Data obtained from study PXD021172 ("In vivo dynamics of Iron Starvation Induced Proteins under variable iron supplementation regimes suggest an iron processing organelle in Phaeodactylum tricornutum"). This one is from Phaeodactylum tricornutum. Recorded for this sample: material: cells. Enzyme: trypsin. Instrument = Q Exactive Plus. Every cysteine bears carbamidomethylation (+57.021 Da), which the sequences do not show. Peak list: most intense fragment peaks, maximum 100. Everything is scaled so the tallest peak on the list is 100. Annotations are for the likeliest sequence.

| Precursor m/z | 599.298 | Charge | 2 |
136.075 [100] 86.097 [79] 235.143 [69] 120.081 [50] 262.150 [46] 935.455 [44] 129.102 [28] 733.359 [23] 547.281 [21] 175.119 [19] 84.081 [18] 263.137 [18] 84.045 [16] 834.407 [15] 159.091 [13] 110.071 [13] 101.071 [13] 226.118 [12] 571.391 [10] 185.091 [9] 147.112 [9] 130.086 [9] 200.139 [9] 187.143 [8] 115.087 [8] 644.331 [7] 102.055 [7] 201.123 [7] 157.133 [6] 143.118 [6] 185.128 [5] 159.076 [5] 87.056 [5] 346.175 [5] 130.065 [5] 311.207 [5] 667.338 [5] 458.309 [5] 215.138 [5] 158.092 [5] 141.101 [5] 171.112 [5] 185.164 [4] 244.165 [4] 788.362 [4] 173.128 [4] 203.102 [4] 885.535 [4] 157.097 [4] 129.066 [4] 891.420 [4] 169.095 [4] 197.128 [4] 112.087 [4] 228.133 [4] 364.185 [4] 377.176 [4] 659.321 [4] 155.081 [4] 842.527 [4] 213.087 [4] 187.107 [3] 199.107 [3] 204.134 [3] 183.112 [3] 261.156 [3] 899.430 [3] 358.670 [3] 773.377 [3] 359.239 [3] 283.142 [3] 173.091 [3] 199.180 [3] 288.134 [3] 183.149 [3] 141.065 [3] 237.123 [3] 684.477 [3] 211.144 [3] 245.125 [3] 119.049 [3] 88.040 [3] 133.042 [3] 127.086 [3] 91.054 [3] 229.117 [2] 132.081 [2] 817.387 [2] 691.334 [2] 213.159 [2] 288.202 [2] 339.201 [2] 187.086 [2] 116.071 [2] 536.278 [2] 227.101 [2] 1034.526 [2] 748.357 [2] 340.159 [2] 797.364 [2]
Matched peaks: 86.097 immonium L/I, 88.040 immonium D, 112.087 immonium R-NH3, 136.075 immonium Y, 143.118 int(GL-CO), 158.092 y1-NH3, 159.091 immonium W, 171.112 int(GL), 173.128 int(VT-CO), 175.119 y1, 183.112 int(VT-H2O), 185.091 int(TT-H2O), 201.123 int(VT), 203.102 int(TT), 229.117 int(LD), 235.143 a2, 245.125 b2-H2O, 262.150 y2, 263.137 b2, 288.134 int(TW), 346.175 b3-H2O, 358.670 y6-NH3^2, 364.185 b3, 377.176 y3, 547.281 y5, 733.359 y6, 817.387 y7-NH3, 834.407 y7, 935.455 y8, 1034.526 y9
Peptide: YVTTWGLDSR, 99%
PTMs: none; Elemental formula: C54H80N14O17; Calculated monoisotopic mass: 1196.5826 Da; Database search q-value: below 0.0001; From protein: Uncharacterized protein (PHATRDRAFT_38174, B7G553); Taxon: Phaeodactylum tricornutum; Measured neutral mass: 1196.581 Da